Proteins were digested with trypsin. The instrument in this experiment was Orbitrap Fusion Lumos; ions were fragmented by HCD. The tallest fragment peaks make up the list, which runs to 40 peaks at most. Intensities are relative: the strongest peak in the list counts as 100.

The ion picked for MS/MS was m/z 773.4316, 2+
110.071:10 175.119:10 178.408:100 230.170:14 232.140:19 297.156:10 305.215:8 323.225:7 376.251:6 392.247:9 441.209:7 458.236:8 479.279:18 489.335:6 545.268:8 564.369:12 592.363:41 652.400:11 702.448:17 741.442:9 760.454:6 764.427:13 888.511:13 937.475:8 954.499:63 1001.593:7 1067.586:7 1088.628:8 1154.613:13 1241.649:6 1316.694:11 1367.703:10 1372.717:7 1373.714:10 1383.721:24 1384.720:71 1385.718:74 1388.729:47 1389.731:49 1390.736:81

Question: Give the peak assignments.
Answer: {"y1": 175.119, "y2": 232.140, "y4": 458.236, "y5": 545.268, "y9": 954.499, "y10": 1067.586, "y11": 1154.613, "b1": 392.247, "b2": 479.279, "b3": 592.363, "b5": 760.454, "b6": 888.511, "b7": 1001.593, "b8": 1088.628, "y4-NH3": 441.209, "y9-NH3": 937.475, "a3": 564.369, "p-H2O++": 764.427, "PAQ internal": 297.156, "whole tag": 305.215}

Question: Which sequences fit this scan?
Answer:
* [+304.2071]-SSIPAQISPEGR (99%)

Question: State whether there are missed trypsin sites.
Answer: None.

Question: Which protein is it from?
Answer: Talin-1 (TLN1, Q9Y490), residues 1582 to 1593.